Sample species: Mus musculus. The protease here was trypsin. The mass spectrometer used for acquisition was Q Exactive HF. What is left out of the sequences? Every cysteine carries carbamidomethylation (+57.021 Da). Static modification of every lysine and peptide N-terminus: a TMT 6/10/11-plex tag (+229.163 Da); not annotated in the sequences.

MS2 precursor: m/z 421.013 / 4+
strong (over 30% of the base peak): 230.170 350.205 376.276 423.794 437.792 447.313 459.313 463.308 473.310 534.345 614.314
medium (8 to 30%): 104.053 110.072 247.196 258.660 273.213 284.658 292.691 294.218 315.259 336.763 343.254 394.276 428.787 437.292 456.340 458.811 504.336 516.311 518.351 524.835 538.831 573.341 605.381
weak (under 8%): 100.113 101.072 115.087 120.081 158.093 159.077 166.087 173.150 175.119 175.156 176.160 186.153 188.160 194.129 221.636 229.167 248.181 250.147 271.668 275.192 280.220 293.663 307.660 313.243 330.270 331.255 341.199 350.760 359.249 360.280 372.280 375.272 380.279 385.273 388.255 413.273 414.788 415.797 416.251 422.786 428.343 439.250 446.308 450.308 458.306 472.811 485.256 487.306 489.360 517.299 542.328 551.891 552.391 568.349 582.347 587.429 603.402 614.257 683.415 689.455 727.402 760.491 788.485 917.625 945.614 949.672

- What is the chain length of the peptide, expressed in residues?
  10 residues long.

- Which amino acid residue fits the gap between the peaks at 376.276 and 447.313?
  The gap is 71.037, which matches alanine (A), residue mass 71.037.

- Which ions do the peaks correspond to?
  104.05 Imm-M | 230.17 intact tag | 294.22 b1(2+) | 350.76 b2(2+) | 359.25 y1-NH3 | 376.28 y1 | 385.27 b3-H2O(2+) | 394.28 b3(2+) | 428.79 b4-H2O(2+) | 437.79 b4(2+) | 447.31 y2 | 473.31 b5(2+) | 518.35 y3 | 538.83 b6(2+) | 573.34 b7-H2O(2+) | 582.35 b7(2+) | 587.43 b1 | 605.38 y4 | 917.63 a5 | 945.61 b5

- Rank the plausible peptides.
  KLSSAMSAAK
Confidence: very strong
Not ruled out: n/a

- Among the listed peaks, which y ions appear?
  y1, y2, y3 and y4.